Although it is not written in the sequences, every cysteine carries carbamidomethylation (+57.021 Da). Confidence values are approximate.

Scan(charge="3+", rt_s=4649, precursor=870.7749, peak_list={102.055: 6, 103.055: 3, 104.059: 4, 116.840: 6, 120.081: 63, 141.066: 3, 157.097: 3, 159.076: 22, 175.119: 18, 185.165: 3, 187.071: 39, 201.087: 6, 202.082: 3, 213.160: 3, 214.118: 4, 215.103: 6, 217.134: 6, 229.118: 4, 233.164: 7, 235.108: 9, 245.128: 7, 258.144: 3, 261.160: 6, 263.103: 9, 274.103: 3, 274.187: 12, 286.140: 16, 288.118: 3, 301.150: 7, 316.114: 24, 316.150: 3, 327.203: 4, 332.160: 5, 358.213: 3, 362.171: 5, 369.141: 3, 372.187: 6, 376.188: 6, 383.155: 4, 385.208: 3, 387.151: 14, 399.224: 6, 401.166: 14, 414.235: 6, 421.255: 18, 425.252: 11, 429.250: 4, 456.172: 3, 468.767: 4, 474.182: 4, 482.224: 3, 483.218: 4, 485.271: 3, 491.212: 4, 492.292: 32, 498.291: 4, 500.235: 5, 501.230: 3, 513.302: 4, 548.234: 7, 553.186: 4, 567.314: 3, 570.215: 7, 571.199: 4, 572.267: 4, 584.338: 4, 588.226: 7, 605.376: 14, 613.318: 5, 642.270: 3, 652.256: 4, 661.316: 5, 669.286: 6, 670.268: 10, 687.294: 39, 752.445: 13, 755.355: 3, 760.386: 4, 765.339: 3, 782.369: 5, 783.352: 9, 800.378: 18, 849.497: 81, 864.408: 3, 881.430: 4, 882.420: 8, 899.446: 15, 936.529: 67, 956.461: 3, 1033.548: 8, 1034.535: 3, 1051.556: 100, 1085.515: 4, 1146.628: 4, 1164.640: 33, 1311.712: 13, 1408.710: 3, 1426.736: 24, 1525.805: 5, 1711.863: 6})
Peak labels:
Imm-E: 102.055
Imm-F: 120.081
internal VG: 157.097
a2: 159.076
y1: 175.119
internal VL-CO: 185.165
b2: 187.071
internal AE: 201.087
internal SN: 202.082
internal VL: 213.160
internal NV: 214.118
internal VD: 215.103
internal PF-CO: 217.134
internal EV: 229.118
internal FL-CO: 233.164
internal DF-CO: 235.108
internal PF: 245.128
internal FL: 261.160
internal DF: 263.103
y2: 274.187
internal VGE: 286.140
a3: 288.118
internal SNV: 301.150
b3: 316.114
internal LDS: 316.150
internal NVL: 327.203
internal SPF: 332.160
internal PFI: 358.213
internal VDF: 362.171
b4-H2O: 369.141
internal ASNV: 372.187
internal DFL: 376.188
internal VGEV: 385.208
b4: 387.151
internal LVGE: 399.224
internal GEVD: 401.166
internal SNVL: 414.235
y3: 421.255
y7++: 425.252
internal PFIA: 429.250
b5-H2O: 456.172
y8++: 468.767
b5: 474.182
internal EVDF: 491.212
y4: 492.292
b6-H2O: 570.215
b6-NH3: 571.199
b6: 588.226
y5: 605.376
b7-H2O: 669.286
b7-NH3: 670.268
b7: 687.294
y6: 752.445
b8-H2O: 782.369
b8-NH3: 783.352
b8: 800.378
y7: 849.497
b9-H2O: 881.430
b9-NH3: 882.420
b9: 899.446
y8: 936.529
b10: 956.461
y9-H2O: 1033.548
y9-NH3: 1034.535
y9: 1051.556
b11: 1085.515
y10-H2O: 1146.628
y10: 1164.640
y11: 1311.712
y12: 1426.736
y13: 1525.805
y15: 1711.863
Rank 1: DAEASNVLVGEVDFLDSPFIAFVR
Match confidence: very high, 99%
PTMs: none
Chemical formula: C119H180N28O38
Theoretical neutral mass: 2609.3013 Da
Mass error: +0.6 ppm
Share of listed intensity explained: 90%
Bond coverage: 22 of 23
Precursor neutral mass: 2609.303 Da
Order not fixed by the main ion series: D1-A2

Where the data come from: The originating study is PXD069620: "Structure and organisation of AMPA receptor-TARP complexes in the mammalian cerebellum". Sample origin: Sus scrofa domesticus. Sample details: material: cerebellar synaptosome AMPA receptor complexes; treatment: GluA4 nanobody (Nb74) pull-down. The protein sample was treated with trypsin for digestion. The instrument in this experiment was Q Exactive Plus; ions were fragmented by HCD.